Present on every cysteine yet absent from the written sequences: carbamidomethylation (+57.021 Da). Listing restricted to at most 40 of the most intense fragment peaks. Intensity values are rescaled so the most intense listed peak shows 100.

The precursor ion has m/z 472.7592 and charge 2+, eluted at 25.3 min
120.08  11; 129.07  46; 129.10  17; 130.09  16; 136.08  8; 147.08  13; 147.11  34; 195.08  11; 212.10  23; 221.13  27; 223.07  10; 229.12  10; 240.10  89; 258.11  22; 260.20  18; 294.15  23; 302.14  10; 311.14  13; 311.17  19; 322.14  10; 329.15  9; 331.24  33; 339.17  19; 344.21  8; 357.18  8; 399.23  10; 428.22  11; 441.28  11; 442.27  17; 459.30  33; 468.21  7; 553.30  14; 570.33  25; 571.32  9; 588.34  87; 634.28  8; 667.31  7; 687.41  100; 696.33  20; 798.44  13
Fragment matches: 129.10 = y1-H2O, 130.09 = y1-NH3, 147.11 = y1, 229.12 = internal-VE, 240.10 = b2-H2O, 258.11 = b2, 260.20 = y2, 311.14 = internal-EQA-H2O, 329.15 = internal-EQA, 331.24 = y3, 339.17 = b3-H2O, 344.21 = y6++, 357.18 = b3, 399.23 = y7-H2O++, 428.22 = internal-VEQA, 441.28 = y4-H2O, 442.27 = y4-NH3, 459.30 = y4, 468.21 = b4-H2O, 570.33 = y5-H2O, 588.34 = y5, 667.31 = b6-H2O, 687.41 = y6, 798.44 = y7-NH3
Rank 1: EQVEQALK
Conf.: confident
Lower-ranked matches: none in contention
PTMs: none | Theoretical neutral mass: 943.4975 Da | Cleavages seen: 6 of 7 | Stretches of unproven order: E1-Q2

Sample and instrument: The specimen is from Homo sapiens. The digestion used trypsin. The fragments were produced by HCD.